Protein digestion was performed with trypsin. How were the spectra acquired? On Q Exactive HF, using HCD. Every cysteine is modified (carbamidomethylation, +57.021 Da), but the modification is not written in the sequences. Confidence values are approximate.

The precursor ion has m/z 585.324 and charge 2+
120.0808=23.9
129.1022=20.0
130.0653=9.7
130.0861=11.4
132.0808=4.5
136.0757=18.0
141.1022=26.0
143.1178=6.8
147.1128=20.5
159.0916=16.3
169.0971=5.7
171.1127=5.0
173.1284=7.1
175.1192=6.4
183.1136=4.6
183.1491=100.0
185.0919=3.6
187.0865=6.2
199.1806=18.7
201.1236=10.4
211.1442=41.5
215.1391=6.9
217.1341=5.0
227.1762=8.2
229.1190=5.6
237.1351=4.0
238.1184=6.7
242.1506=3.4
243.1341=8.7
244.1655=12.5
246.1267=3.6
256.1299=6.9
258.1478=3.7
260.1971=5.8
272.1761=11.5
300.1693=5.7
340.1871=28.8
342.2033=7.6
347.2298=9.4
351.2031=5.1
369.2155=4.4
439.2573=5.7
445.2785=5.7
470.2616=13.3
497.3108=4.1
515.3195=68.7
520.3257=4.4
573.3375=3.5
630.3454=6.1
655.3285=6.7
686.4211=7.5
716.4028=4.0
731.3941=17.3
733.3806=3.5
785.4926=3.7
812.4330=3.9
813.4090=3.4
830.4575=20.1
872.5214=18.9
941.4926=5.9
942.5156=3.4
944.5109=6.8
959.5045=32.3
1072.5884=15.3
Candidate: PLEVTDPASIK
Conf.: high, 99%
Mods: none
Monoisotopic mass: 1168.6340 Da
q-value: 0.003
Precursor neutral mass: 1168.633 Da
Peaks accounted for: 147.1128 -> y1, 260.1971 -> y2, 347.2298 -> y3, 515.3195 -> y5, 630.3454 -> y6, 731.3941 -> y7, 830.4575 -> y8, 959.5045 -> y9, 1072.5884 -> y10, 211.1442 -> b2, 340.1871 -> b3, 439.2573 -> b4, 655.3285 -> b6, 129.1022 -> y1-H2O, 130.0861 -> y1-NH3, 497.3108 -> y5-H2O, 941.4926 -> y9-H2O, 183.1491 -> a2, 141.1022 -> PA-CO internal, 169.0971 -> PA internal, 173.1284 -> VT-CO internal, 183.1136 -> VT-H2O internal, 201.1236 -> VT internal, 215.1391 -> LE-CO internal, 229.1190 -> EV internal, 238.1184 -> PAS-H2O internal, 243.1341 -> LE internal, 256.1299 -> PAS internal, 342.2033 -> LEV internal, 369.2155 -> PASI internal